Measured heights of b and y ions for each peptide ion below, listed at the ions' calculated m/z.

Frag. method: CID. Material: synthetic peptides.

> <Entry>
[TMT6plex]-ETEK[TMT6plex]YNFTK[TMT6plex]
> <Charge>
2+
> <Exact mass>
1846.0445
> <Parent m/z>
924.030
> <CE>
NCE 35
(359.213 15)[b(1)]  (376.276 31)[y(1)]  (460.260 11)[b(2)]
(477.323 30)[y(2)]  (589.303 23)[b(3)]  (612.337 13)[b(6)^2]
(624.392 22)[y(3)]  (629.882 67)[y(6)^2]  (685.871 15)[b(7)^2]
(694.403 9)[y(7)^2]  (736.395 19)[b(8)^2]  (738.435 32)[y(4)]
(744.927 85)[y(8)^2]  (901.498 100)[y(5)]  (946.561 25)[b(4)]
(1109.624 26)[b(5)]  (1223.667 33)[b(6)]  (1258.756 43)[y(6)]
(1370.736 38)[b(7)]  (1387.799 12)[y(7)]  (1471.783 30)[b(8)]
(1488.846 38)[y(8)]

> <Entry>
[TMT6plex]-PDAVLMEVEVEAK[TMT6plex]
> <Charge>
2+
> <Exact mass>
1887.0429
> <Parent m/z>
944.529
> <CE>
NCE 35
(376.276 21)[y(1)]  (442.250 100)[b(2)]  (447.313 47)[y(2)]
(513.287 49)[b(3)]  (576.355 32)[y(3)]  (612.355 65)[b(4)]
(675.424 39)[y(4)]  (723.907 3)[y(11)^2]  (725.440 65)[b(5)]
(804.466 38)[y(5)]  (856.480 40)[b(6)]  (903.535 52)[y(6)]
(985.523 57)[b(7)]  (1032.578 40)[y(7)]  (1084.591 39)[b(8)]
(1163.618 62)[y(8)]  (1213.634 42)[b(9)]  (1276.702 70)[y(9)]
(1312.702 26)[b(10)]  (1375.770 21)[y(10)]  (1441.745 31)[b(11)]
(1446.807 65)[y(11)]  (1512.782 13)[b(12)]  (1561.834 3)[y(12)]

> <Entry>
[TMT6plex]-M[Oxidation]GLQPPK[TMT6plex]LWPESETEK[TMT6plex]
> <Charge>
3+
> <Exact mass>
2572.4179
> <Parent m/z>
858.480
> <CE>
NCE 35
(376.276 20)[y(1)]  (670.412 30)[b(8)^2]  (675.370 30)[b(4)]
(763.452 40)[b(9)^2]  (822.441 50)[y(5)]  (876.500 10)[b(11)^2]
(950.035 100)[y(12)^2]  (951.483 30)[y(6)]  (1048.536 60)[y(7)]
(1099.117 20)[y(15)^2]  (1234.615 10)[y(8)]

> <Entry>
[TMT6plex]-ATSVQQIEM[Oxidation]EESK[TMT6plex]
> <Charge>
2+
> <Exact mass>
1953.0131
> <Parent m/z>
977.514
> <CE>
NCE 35
(301.207 17)[b(1)]  (376.276 32)[y(1)]  (402.255 25)[b(2)]
(463.308 75)[y(2)]  (489.287 44)[b(3)]  (588.355 53)[b(4)]
(592.350 56)[y(3)]  (619.810 3)[y(8)^2]  (716.414 76)[b(5)]
(721.393 25)[y(4)]  (733.374 11)[y(10)^2]  (827.414 7)[y(12)^2]
(844.473 92)[b(6)]  (868.428 46)[y(5)]  (957.557 100)[b(7)]
(997.471 40)[y(6)]  (1086.599 67)[b(8)]  (1110.555 21)[y(7)]
(1233.635 11)[b(9)]  (1238.614 18)[y(8)]  (1362.677 18)[b(10)]
(1366.672 24)[y(9)]  (1465.741 8)[y(10)]  (1491.720 18)[b(11)]
(1552.773 4)[y(11)]  (1578.752 11)[b(12)]  (1653.820 8)[y(12)]

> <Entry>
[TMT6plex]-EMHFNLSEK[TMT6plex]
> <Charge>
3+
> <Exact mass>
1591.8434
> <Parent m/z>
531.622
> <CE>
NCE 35
(296.679 2)[y(3)^2]  (314.160 26)[b(3)^2]  (353.221 2)[y(4)^2]
(359.213 38)[b(1)]  (376.276 36)[y(1)]  (387.694 21)[b(4)^2]
(410.242 3)[y(5)^2]  (444.715 100)[b(5)^2]  (483.777 6)[y(6)^2]
(490.253 10)[b(2)]  (501.257 83)[b(6)^2]  (505.318 44)[y(2)]
(544.773 17)[b(7)^2]  (552.306 1)[y(7)^2]  (592.350 90)[y(3)]
(609.295 16)[b(8)^2]  (617.826 8)[y(8)^2]  (627.312 39)[b(3)]
(705.434 30)[y(4)]  (774.381 13)[b(4)]  (819.477 22)[y(5)]
(888.424 5)[b(5)]  (966.546 2)[y(6)]

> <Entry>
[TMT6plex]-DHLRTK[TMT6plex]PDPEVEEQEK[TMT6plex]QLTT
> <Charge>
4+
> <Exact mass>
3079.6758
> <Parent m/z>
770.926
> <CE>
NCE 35
(345.197 5)[b(1)]  (474.782 100)[y(6)^2]  (549.979 2)[b(10)^3]
(583.002 2)[b(11)^3]  (626.016 6)[b(12)^3]  (669.030 9)[b(13)^3]
(711.417 21)[b(8)^2]  (711.716 29)[b(14)^3]  (751.441 2)[b(4)]
(754.730 11)[b(15)^3]  (819.514 5)[y(5)]  (824.465 2)[b(10)^2]
(830.436 1)[y(12)^2]  (873.999 31)[b(11)^2]  (912.836 5)[y(19)^3]
(916.503 23)[b(17)^3]  (938.520 4)[b(12)^2]  (948.556 5)[y(6)]
(954.197 26)[b(18)^3]  (987.880 1)[b(19)^3]  (1003.041 3)[b(13)^2]
(1067.071 2)[b(14)^2]  (1076.615 2)[y(7)]  (1659.864 6)[y(12)]

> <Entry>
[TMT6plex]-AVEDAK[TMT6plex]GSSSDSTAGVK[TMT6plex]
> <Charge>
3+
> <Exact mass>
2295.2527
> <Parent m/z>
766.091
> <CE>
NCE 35
(301.207 11)[b(1)]  (302.205 1)[y(4)^2]  (376.276 27)[y(1)]
(400.276 10)[b(2)]  (475.344 6)[y(2)]  (529.318 13)[b(3)]
(532.366 28)[y(3)]  (536.824 20)[b(6)^2]  (565.335 9)[b(7)^2]
(603.403 18)[y(4)]  (608.851 14)[b(8)^2]  (644.345 100)[b(4)]
(652.367 11)[b(9)^2]  (695.883 11)[b(10)^2]  (704.450 18)[y(5)]
(715.382 7)[b(5)]  (753.396 45)[b(11)^2]  (791.482 87)[y(6)]
(796.912 15)[b(12)^2]  (826.965 90)[y(13)^2]  (847.436 13)[b(13)^2]
(882.954 12)[b(14)^2]  (884.478 22)[y(14)^2]  (906.509 7)[y(7)]
(911.465 16)[b(15)^2]  (948.999 21)[y(15)^2]  (960.999 27)[b(16)^2]
(993.541 9)[y(8)]  (998.534 14)[y(16)^2]  (1072.640 31)[b(6)]
(1080.573 6)[y(9)]  (1167.605 3)[y(10)]  (1224.627 11)[y(11)]
(1505.785 2)[b(11)]  (1764.902 1)[b(14)]

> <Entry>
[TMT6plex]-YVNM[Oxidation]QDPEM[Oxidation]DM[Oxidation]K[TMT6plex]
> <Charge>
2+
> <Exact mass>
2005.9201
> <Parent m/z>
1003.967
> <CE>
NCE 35
(523.311 22)[y(2)]  (881.439 11)[b(5)]  (996.466 100)[b(6)]
(1011.469 44)[y(6)]  (1484.624 33)[b(10)]

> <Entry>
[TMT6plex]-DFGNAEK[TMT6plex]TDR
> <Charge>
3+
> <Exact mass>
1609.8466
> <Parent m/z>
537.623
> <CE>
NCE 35
(175.119 8)[y(1)]  (345.197 7)[b(1)]  (374.729 10)[y(4)^2]
(474.769 2)[y(6)^2]  (492.266 2)[b(2)]  (549.287 2)[b(3)]
(560.301 1)[y(8)^2]  (610.837 10)[b(7)^2]  (633.836 13)[y(9)^2]
(661.361 4)[b(8)^2]  (663.330 4)[b(4)]  (718.875 100)[b(9)^2]
(734.367 3)[b(5)]  (863.410 4)[b(6)]

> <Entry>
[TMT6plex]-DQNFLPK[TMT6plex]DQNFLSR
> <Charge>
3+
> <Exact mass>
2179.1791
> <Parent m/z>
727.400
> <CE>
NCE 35
(262.151 2)[y(2)]  (345.197 19)[b(1)]  (375.235 3)[y(3)]
(473.256 7)[b(2)]  (522.303 5)[y(4)]  (587.299 29)[b(3)]
(618.849 3)[y(8)^2]  (636.346 5)[y(5)]  (651.385 19)[b(7)^2]
(667.375 41)[y(9)^2]  (708.898 100)[b(8)^2]  (734.367 29)[b(4)]
(764.405 78)[y(6)]  (772.927 9)[b(9)^2]  (797.451 12)[y(11)^2]
(829.949 14)[b(10)^2]  (847.451 42)[b(5)]  (854.473 11)[y(12)^2]
(879.432 9)[y(7)]  (903.483 25)[b(11)^2]  (918.502 36)[y(13)^2]
(944.504 2)[b(6)]  (960.025 13)[b(12)^2]  (1003.541 42)[b(13)^2]
(1236.690 2)[y(8)]  (1333.743 17)[y(9)]  (1446.827 2)[y(10)]

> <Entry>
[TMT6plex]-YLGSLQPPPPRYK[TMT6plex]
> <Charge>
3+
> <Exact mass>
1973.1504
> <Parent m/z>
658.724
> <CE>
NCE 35
(376.276 16)[y(1)]  (393.234 21)[b(1)]  (396.750 3)[y(4)^2]
(445.276 7)[y(5)^2]  (493.803 11)[y(6)^2]  (506.318 13)[b(2)]
(539.339 12)[y(2)]  (542.329 100)[y(7)^2]  (563.339 8)[b(3)]
(606.359 5)[y(8)^2]  (650.371 24)[b(4)]  (695.440 7)[y(3)]
(706.417 7)[y(10)^2]  (718.417 6)[b(11)^2]  (734.927 41)[y(11)^2]
(763.455 22)[b(5)]  (791.469 46)[y(12)^2]  (792.493 13)[y(4)]
(799.948 7)[b(12)^2]  (889.546 10)[y(5)]  (891.514 67)[b(6)]
(986.598 20)[y(6)]  (988.567 9)[b(7)]  (1083.651 48)[y(7)]
(1085.619 6)[b(8)]  (1211.710 2)[y(8)]